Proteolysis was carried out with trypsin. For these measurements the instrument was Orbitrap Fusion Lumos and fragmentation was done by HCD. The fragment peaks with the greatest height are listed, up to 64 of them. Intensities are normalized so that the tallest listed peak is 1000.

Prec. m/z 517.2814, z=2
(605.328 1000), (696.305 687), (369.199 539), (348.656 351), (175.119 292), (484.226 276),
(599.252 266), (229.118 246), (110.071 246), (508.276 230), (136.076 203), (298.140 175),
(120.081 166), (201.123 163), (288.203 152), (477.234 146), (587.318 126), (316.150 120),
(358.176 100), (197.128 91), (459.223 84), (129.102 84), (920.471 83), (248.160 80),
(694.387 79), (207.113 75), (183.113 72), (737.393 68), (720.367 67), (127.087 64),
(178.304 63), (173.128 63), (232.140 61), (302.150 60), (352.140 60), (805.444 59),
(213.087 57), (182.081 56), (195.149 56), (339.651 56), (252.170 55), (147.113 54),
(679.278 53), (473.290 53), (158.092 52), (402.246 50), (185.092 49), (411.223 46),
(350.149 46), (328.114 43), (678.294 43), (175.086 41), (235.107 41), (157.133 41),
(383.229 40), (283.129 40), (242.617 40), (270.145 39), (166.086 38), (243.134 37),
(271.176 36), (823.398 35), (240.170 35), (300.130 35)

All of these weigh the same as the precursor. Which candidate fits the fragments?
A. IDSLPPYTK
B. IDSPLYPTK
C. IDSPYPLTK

Answer: A
The counts of b and y ions that match are 9 for A, 7 for B and 6 for C.

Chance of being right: 99%
Assigned peaks:
m/z 129.102: y1-18
m/z 136.076: imm. Y
m/z 147.113: y1
m/z 201.123: a2
m/z 229.118: b2
m/z 248.160: y2
m/z 298.140: b3-18
m/z 316.150: b3
m/z 358.176: internal PPY
m/z 411.223: y3
m/z 459.223: internal PPYT
m/z 508.276: y4
m/z 587.318: y5-18
m/z 605.328: y5
m/z 805.444: y7
m/z 920.471: y8